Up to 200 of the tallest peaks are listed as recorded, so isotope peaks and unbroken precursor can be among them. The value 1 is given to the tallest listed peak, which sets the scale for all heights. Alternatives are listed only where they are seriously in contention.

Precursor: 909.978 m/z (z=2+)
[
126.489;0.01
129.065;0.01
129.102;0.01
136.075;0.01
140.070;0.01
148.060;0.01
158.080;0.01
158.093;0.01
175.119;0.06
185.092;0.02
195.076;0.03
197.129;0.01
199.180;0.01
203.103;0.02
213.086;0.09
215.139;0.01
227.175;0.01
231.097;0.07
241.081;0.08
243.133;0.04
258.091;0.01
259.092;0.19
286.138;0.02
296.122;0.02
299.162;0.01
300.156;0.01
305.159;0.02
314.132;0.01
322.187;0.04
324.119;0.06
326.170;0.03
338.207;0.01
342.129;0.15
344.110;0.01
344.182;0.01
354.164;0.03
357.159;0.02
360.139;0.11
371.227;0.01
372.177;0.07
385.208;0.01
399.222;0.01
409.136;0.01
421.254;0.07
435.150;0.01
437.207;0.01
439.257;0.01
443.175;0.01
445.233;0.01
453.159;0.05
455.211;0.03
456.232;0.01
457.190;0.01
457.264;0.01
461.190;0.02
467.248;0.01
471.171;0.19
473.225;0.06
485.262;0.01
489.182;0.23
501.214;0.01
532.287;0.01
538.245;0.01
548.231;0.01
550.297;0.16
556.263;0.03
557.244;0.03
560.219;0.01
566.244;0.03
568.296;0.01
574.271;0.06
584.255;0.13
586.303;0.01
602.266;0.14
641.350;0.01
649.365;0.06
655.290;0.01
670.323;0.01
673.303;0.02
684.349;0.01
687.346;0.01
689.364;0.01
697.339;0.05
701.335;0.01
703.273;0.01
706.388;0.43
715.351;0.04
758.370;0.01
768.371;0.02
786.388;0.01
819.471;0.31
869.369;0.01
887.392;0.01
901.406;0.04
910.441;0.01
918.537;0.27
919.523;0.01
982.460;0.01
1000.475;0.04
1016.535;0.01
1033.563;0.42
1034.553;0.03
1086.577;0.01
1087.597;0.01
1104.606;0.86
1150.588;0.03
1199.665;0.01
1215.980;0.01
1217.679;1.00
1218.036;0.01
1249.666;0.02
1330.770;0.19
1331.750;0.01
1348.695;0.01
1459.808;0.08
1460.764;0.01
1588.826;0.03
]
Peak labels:
158.093 y1-NH3
175.119 y1
199.180 internal II-CO
203.103 a2
213.086 b2-H2O
215.139 internal EI-CO
227.175 internal II
231.097 b2
241.081 internal EE-H2O
243.133 internal EI
259.092 internal EE
286.138 internal ADV
300.156 internal IAD
305.159 y2-NH3
322.187 y2
342.129 b3-H2O
354.164 internal EEI-H2O
360.139 b3
372.177 internal EEI
385.208 internal DVLG
399.222 internal IADV
421.254 y3
461.190 a4
471.171 b4-H2O
473.225 internal TEEI
485.262 internal EEII
489.182 b4
532.287 y4-H2O
550.297 y4
574.271 a5
584.255 b5-H2O
602.266 b5
649.365 y5
689.364 y6-NH3
697.339 b6-H2O
706.388 y6
715.351 b6
768.371 b7-H2O
786.388 b7
819.471 y7
901.406 b8
918.537 y8
1000.475 b9
1016.535 y9-NH3
1033.563 y9
1104.606 y10
1199.665 y11-H2O
1217.679 y11
1330.770 y12
1459.808 y13
Candidate: ETEEIIADVLGVEVFR, firm
Intensity explained: 87%
Backbone bonds with an ion: 14 of 15
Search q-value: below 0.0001
Protein: Eukaryotic translation initiation factor 6 (spd3, A0A8S8ZJT0)
Protein positions: 124-139
Observed mass: 1817.941 Da
Order not shown by the fragments: E1-T2

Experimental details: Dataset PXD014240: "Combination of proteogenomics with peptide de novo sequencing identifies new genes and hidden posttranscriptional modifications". The biological source of the sample is Sordaria macrospora. Experimental condition: strain: R19027 (wild type); genotype: wild type; genome: PRJNA391581; material: mycelium; time: 7 days; medium: BMM liquid medium; method: trypsin digestion, pH 8. For digestion, trypsin was used.